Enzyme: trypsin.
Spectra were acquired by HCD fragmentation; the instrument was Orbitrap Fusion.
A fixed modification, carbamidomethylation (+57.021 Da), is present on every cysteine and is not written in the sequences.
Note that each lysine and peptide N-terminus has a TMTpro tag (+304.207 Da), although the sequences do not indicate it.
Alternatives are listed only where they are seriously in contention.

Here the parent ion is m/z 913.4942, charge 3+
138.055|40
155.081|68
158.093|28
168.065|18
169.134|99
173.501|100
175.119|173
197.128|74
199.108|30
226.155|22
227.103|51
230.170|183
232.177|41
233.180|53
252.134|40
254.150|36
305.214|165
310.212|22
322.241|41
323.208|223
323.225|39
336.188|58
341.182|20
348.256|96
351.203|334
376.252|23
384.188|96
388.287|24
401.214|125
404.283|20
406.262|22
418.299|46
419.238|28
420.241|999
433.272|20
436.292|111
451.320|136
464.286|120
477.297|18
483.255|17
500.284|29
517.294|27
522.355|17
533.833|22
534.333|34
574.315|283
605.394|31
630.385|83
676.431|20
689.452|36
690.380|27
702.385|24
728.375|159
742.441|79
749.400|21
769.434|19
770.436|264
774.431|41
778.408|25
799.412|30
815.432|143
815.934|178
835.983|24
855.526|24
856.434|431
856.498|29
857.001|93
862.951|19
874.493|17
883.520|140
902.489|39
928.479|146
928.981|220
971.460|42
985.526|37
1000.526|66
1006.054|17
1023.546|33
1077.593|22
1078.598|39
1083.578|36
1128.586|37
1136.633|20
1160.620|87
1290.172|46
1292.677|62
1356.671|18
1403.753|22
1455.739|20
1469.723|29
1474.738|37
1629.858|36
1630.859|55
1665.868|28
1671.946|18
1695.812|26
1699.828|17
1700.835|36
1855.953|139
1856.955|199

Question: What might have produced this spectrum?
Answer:
  DPGPVIPEPEKDGAPMVPER: 99%

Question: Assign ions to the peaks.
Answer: int PG = 155.081, y1-NH3 = 158.093, int PV-CO = 169.134, y1 = 175.119, int PV = 197.128, int PE-CO = 199.108, int PE = 227.103, int PGP = 252.134, int GPV = 254.150, whole tag = 305.214, int PVI = 310.212, int PGPV = 351.203, y3-NH3 = 384.188, y3 = 401.214, b1 = 420.241, int PGPVI = 464.286, y4-NH3 = 483.255, y4 = 500.284, b2 = 517.294, b3 = 574.315, y10++ = 702.385, y6 = 728.375, a5 = 742.441, b5 = 770.436, int PEKD = 774.431, y7 = 799.412, y12++ = 815.432, y12++ iso1 = 815.934, a6 = 855.526, y8 = 856.434, b6 = 883.520, int PEKDGA = 902.489, y14++ = 928.479, y14++ iso1 = 928.981, y9 = 971.460, int PEPEKD = 1000.526, b14++ = 1006.054, b17-H2O++ = 1160.620, y10 = 1403.753, y12 = 1629.858, y12 iso1 = 1630.859, y14 = 1855.953, y14 iso1 = 1856.955

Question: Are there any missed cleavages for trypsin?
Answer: Yes: after K11 (1 in all).

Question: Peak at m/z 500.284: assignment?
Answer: The peak at m/z 500.284 is the ion y4, which here means the last 4 residues (VPER), charge 1+.